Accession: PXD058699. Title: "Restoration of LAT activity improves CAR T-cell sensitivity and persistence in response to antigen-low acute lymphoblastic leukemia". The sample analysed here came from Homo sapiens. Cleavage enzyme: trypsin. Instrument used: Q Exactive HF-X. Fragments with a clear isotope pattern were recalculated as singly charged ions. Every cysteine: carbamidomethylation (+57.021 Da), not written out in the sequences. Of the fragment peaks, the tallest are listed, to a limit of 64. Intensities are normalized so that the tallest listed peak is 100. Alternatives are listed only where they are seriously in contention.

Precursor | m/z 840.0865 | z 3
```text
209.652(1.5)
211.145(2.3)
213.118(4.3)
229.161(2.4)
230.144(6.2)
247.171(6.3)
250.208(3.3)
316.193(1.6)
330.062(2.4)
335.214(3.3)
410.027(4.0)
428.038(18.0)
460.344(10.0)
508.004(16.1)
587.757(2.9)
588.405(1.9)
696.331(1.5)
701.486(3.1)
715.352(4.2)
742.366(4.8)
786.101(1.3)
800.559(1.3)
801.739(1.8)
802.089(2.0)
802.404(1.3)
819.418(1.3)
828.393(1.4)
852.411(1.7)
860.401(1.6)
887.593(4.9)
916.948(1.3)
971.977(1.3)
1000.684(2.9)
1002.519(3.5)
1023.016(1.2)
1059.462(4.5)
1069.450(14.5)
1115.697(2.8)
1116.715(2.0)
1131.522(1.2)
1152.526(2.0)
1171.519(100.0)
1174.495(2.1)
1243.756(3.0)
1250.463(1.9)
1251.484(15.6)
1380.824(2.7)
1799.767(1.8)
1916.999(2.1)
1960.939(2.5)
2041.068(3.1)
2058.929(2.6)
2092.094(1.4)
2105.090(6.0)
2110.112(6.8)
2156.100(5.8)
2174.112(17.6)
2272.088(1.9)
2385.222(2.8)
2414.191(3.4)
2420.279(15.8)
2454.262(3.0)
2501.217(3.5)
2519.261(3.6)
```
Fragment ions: 2174.112 y(21)-H3PO4, 460.344 y(4), 247.171 b(2), 230.144 b(2)-NH3, 2105.090 y(20), 887.593 y(8), 1002.519 y(19)^2+, 250.208 y(2), 701.486 y(6), 1243.756 y(11), 1000.684 y(9), 1115.697 y(10), 1380.824 y(12), 2058.929 b(19), 1960.939 b(19)-H3PO4, 229.161 b(2)-H2O, 1916.999 y(18), 2272.088 y(21), 588.405 y(5), 1799.767 b(17)-H2O, 316.193 b(3)-H3PO4, 860.401 b(17)-H3PO4^2+, 916.948 b(18)-H3PO4^2+, 800.559 y(7)
Top hit: NK[Label:2H(4)]S[Phospho]TSSAM[Oxidation]SGSHQDLSVIQPIVK[Label:2H(4)]
Est. probability: 0.75
Also possible: NK[Label:2H(4)]ST[Phospho]SSAM[Oxidation]SGSHQDLSVIQPIVK[Label:2H(4)] (prob. 0.15)
Positional isomers that this scan does not fully resolve.
Organism: Homo sapiens